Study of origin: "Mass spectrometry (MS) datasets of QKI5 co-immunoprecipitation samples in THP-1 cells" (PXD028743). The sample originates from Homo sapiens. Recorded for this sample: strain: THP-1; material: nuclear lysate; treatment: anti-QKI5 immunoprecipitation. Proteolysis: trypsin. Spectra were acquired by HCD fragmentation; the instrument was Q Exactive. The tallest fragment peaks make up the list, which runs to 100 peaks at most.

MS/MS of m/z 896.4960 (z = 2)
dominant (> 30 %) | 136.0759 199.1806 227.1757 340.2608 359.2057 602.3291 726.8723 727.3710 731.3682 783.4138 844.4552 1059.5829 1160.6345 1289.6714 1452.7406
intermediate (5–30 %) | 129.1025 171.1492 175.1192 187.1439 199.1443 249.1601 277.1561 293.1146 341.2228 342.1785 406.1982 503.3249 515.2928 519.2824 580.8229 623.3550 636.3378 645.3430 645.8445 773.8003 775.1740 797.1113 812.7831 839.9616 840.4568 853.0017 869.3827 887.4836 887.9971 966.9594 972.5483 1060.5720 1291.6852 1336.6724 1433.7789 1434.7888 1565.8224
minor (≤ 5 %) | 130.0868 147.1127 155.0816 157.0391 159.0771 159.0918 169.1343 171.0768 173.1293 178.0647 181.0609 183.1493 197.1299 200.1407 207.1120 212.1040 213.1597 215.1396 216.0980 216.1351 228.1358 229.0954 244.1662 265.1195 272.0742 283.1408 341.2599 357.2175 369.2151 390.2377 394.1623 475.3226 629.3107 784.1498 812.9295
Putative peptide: LLIYK(+72.02)ASSLESGVPSR 25% or anything else 75%
Matched peaks: 136.0759 [imm. Y]; 159.0771 [internal-AS]; 169.1343 [internal-VP-CO]; 175.1192 [y1+]; 197.1299 [internal-VP]; 199.1806 [a2+]; 227.1757 [b2+]; 249.1601 [internal-IY-CO]; 277.1561 [internal-IY]; 340.2608 [b3+]; 342.1785 [y3-NH3+]; 359.2057 [y3+]; 390.2377 [internal-LIY]; 503.3249 [b4+]; 515.2928 [y5+]; 602.3291 [y6+]; 636.3378 [y12-H2O++]; 645.3430 [y12++]; 645.8445 [y12++ iso1]; 726.8723 [y13++]; 727.3710 [y13++ iso1]; 731.3682 [y7+]; 783.4138 [y14++]; 839.9616 [y15++]; 840.4568 [y15++ iso1]; 844.4552 [y8+]; 887.4836 [parent-H2O++]; 887.9971 [parent-NH3++]; 1289.6714 [y12+]; 1433.7789 [b13+]; 1434.7888 [b13+ iso1]; 1452.7406 [y13+]; 1565.8224 [y14+]